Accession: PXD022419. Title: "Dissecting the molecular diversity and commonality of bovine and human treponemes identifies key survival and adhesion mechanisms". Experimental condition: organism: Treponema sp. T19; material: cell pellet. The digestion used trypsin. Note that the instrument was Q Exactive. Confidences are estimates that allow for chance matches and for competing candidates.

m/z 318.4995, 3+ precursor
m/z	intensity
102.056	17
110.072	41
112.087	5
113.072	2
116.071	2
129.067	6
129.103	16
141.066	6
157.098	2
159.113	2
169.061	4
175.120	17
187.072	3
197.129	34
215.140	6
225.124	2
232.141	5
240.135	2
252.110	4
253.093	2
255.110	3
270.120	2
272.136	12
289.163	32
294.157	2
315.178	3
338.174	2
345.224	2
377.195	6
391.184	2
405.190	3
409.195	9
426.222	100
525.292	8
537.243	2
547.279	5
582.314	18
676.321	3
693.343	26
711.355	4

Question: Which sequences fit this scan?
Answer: ELEGVHNR
Probability correct: 0.99

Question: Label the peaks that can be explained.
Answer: 102.056 [a1], 110.072 [immonium H], 112.087 [immonium R-NH3], 129.103 [int. GV-CO], 157.098 [int. GV], 169.061 [int. EG-H2O], 175.120 [y1], 187.072 [int. EG], 215.140 [a2], 225.124 [b2-H2O], 252.110 [int. HN], 272.136 [y2-NH3], 289.163 [y2], 294.157 [int. GVH], 409.195 [y3-NH3], 426.222 [y3], 525.292 [y4], 582.314 [y5], 693.343 [y6-H2O], 711.355 [y6]

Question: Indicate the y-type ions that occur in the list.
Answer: y1, y2, y3, y4, y5 and y6.

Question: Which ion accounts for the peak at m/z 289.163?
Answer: m/z: 289.163 | Ion: y2 | Description: the last 2 residues (NR), charge 1+

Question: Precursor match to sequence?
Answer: We calculate m/z 318.4982, so the error is +4.2 ppm.

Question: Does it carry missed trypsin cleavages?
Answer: Missed sites: 0.